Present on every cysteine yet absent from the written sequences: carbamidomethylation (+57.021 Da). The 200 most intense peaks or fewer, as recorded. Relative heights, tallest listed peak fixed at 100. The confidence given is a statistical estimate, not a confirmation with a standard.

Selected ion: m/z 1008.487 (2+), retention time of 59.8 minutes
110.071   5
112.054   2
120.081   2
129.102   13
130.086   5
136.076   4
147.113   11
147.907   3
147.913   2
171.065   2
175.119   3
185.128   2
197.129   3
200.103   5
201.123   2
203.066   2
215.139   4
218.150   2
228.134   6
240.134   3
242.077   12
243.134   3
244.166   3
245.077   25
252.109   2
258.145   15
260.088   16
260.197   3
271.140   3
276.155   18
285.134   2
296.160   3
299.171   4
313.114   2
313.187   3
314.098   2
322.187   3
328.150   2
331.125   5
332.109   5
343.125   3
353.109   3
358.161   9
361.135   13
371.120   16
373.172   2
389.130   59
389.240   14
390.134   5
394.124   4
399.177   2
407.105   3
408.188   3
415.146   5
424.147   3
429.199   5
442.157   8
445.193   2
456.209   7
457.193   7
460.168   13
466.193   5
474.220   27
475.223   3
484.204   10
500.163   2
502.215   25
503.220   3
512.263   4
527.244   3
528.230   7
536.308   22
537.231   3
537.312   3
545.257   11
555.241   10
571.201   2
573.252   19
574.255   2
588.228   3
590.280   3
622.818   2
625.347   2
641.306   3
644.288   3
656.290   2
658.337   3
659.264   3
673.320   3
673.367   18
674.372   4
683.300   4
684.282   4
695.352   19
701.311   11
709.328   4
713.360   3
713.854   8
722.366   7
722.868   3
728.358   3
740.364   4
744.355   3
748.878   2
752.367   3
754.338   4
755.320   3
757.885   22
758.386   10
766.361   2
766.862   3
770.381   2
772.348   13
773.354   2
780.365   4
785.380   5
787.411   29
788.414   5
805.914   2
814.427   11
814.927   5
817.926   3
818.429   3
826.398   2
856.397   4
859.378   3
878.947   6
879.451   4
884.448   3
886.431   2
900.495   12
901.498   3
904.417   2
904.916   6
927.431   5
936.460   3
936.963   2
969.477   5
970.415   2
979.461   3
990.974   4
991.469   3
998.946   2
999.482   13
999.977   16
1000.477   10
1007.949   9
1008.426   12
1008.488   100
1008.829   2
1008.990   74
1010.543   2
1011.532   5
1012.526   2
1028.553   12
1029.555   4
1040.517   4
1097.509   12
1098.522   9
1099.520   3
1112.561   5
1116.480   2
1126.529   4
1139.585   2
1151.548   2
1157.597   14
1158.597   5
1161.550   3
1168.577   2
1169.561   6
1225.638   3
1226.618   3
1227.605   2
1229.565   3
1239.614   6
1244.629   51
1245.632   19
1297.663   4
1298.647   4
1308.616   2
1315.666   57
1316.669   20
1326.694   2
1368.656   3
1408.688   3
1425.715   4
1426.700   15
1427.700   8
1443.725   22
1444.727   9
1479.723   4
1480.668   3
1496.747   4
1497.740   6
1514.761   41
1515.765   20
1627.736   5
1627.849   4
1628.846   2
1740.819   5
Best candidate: GSDEIAQASEQINHFIEK
Reliability: confident
Chemical formula: C86H134N24O32
Share of listed intensity explained: 78%
Backbone bonds with an ion: 16 of 17
From protein: Methyl-accepting chemotaxis protein (SMUL_0302, A0AA86AJU1)
Taxon: Sulfurospirillum multivorans
Neutral mass: 2014.959 Da
Order not fixed by the main ion series: G1-S2
Peak assignments: 110.071 H immonium, 120.081 F immonium, 129.102 y1-H2O, 130.086 y1-NH3, 147.113 y1, 185.128 int. IA, 200.103 int. AQ, 203.066 int. SD, 215.139 int. EI-CO, 228.134 int. IN, 242.077 b3-H2O, 243.134 int. EI, 245.077 int. DE, 252.109 int. NH, 258.145 y2-H2O, 260.088 b3, 271.140 int. AQA, 276.155 y2, 285.134 int. HF, 313.187 int. IAQ, 314.098 int. SDE-H2O, 332.109 int. SDE, 358.161 int. DEI, 361.135 a4, 371.120 b4-H2O, 389.130 b4, 389.240 y3, 390.134 b4 iso1, 399.177 int. NHF, 429.199 int. DEIA, 445.193 int. SDEI, 474.220 a5, 475.223 a5 iso1, 484.204 b5-H2O, 502.215 b5, 503.220 b5 iso1, 512.263 int. INHF, 536.308 y4, 537.312 y4 iso1, 545.257 a6, 555.241 b6-H2O, 573.252 b6, 574.255 b6 iso1, 622.818 y10++, 658.337 y11++, 673.320 a7, 673.367 y5, 674.372 y5 iso1, 683.300 b7-H2O, 684.282 b7-NH3, 701.311 b7, 713.360 y12-H2O++, 713.854 y12-NH3++, 722.366 y12++, 722.868 y12++ iso1, 744.355 a8, 748.878 y13-H2O++, 754.338 b8-H2O, 755.320 b8-NH3, 757.885 y13++, 758.386 y13++ iso1, 770.381 y6-NH3, 772.348 b8, 773.354 b8 iso1, 787.411 y6, 788.414 y6 iso1, 805.914 y14-NH3++, 814.427 y14++, 814.927 y14++ iso1, 859.378 b9, 878.947 y15++, 879.451 y15++ iso1, 900.495 y7, 901.498 y7 iso1, 936.460 y16++, 936.963 y16++ iso1, 970.415 b10-H2O, 999.482 precursor-H2O++, 999.977 precursor-H2O++ iso1, 1000.477 precursor-H2O++ iso2, 1008.488 precursor++, 1008.990 precursor++ iso1, 1010.543 y8-H2O, 1011.532 y8-NH3, 1028.553 y8, 1029.555 y8 iso1, 1116.480 b11, 1139.585 y9-H2O, 1157.597 y9, 1158.597 y9 iso1, 1226.618 y10-H2O, 1227.605 y10-NH3, 1229.565 b12, 1244.629 y10, 1245.632 y10 iso1, 1297.663 y11-H2O, 1298.647 y11-NH3, 1315.666 y11, 1316.669 y11 iso1, 1425.715 y12-H2O, 1426.700 y12-NH3, 1427.700 y12-NH3 iso1, 1443.725 y12, 1444.727 y12 iso1, 1480.668 b14, 1496.747 y13-H2O, 1497.740 y13-NH3, 1514.761 y13, 1515.765 y13 iso1, 1627.736 b15, 1627.849 y14, 1628.846 y14 iso1, 1740.819 b16

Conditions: Species listed for the study: Sulfurospirillum multivorans and Sulfurospirillum cavolei NBRC 109482. The sample: material: cells; extract: crude extract, short SDS gel cleanup. Proteolysis: trypsin. Instrument: Orbitrap Fusion, HCD.